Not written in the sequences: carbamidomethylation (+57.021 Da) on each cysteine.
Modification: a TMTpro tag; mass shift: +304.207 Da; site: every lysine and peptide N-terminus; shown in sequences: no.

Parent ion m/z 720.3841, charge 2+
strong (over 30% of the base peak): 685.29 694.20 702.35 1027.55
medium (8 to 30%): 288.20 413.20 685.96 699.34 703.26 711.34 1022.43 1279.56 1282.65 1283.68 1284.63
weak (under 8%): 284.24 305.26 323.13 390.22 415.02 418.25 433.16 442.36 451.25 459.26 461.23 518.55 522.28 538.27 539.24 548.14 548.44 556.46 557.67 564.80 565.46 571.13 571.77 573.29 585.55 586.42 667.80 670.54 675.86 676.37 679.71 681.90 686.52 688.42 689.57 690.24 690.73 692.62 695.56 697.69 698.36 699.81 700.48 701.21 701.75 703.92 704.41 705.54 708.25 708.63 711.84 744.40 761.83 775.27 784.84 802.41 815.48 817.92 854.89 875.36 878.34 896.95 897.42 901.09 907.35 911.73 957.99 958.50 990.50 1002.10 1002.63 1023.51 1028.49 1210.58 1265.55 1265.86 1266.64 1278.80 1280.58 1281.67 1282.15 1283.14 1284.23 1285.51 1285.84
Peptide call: LFSYPDTHR
Match confidence: good, 90%
Modified residues: only the fixed ones | Calculated monoisotopic mass: 1438.7530 Da | Mass error: +0.5 ppm | Cleavages seen: 5 of 8 | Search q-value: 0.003 | Neutral mass: 1438.754 Da | Residues whose order the peaks leave open: S3-Y4, P5-D6, T7-H8
Marked peaks:
mz,ion
390.22,a1
413.20,y3
418.25,b1
565.46,b2
711.34,precursor-18^2
815.48,b4
875.36,y7
1022.43,y8
1023.51,y8 iso1
1027.55,b6
1028.49,b6 iso1
1265.55,b8

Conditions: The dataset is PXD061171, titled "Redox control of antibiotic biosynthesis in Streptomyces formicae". The sample was prepared from Streptomyces formicae. Recorded for this sample: material: whole-cell biomass; medium: SFM agar; time: 5 days growth. Cleavage enzyme: trypsin. Instrument: Orbitrap Eclipse (fragmentation by CID). Fragment masses are of low resolution, good to about 0.5 m/z.